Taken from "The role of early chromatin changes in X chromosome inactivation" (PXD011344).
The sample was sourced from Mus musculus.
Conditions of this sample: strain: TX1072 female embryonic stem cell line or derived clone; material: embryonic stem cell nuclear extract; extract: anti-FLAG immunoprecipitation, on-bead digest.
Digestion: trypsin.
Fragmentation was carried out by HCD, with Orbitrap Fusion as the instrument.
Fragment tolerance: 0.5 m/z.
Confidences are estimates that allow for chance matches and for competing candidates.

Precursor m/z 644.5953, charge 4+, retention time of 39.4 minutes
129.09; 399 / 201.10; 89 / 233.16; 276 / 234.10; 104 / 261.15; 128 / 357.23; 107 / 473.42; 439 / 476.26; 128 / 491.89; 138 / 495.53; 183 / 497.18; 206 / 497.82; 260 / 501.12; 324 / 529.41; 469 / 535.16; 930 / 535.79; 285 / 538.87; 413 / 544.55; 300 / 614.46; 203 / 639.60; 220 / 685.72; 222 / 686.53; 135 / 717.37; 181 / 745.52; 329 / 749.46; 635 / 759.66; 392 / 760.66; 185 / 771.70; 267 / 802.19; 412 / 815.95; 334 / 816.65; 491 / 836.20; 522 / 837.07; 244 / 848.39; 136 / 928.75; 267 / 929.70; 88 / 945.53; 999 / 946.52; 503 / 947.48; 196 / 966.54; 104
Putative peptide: RQLSENRKPFNFLPMQINTNK
Conf.: strong, 90%
Modified residues: none; Molecular formula: C113H183N35O32S; Explained intensity: 36%; Cleavages seen: 8 of 20; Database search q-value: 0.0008; Protein: Pericentriolar material 1 protein (Pcm1, Q9R0L6); Taxon: Mus musculus; Order not shown by the fragments: R1-E5, N6-N11, Q16-I17, N18-T19, N20-K21
Peak annotations:
- a1 or y1-H2O, 129.09
- y2, 261.15
- y8^2, 473.42
- y4, 476.26
- b13^3, 544.55
- b5, 614.46
- b11^2, 685.72
- y6, 717.37
- b12^2, 759.66
- b13^2, 815.95
- y7, 848.39
- y8, 945.53
- y8 M+1, 946.52